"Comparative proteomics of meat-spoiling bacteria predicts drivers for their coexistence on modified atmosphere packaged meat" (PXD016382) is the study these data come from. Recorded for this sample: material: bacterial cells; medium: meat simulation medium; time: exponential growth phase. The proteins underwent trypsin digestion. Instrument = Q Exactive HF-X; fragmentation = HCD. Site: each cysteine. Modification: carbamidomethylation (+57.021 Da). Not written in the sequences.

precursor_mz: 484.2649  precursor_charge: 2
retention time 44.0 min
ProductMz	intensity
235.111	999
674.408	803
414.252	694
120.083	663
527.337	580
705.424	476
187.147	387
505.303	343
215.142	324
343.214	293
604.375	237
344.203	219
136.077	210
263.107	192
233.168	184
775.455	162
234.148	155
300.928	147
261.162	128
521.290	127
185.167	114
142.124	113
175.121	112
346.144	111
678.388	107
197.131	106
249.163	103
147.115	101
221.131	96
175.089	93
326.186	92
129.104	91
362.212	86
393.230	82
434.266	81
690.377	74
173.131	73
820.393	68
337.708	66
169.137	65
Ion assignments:
| m/z | ion |
|---|---|
| 147.115 | y1 +K |
| 234.148 | y2 +S |
| 434.266 | y4 +SL |
| 505.303 | y5 +A |
| 604.375 | y6 +V |
| 705.424 | y7 +T |
| 263.107 | b2 +DF |
| 129.104 | y1-H2O |
| 346.144 | b3-H2O |
| 235.111 | a2 |
| 120.083 | imm. F |
Sequence: DFTVASLSK (0.99)
Modified residues: none; Chemical formula: C43H70N10O15; Calculated monoisotopic mass: 966.5022 Da; Explained intensity: 38%; Bonds covered: 6 of 8; Species: Carnobacterium divergens; Stretches of unproven order: D1-F2, S6-L7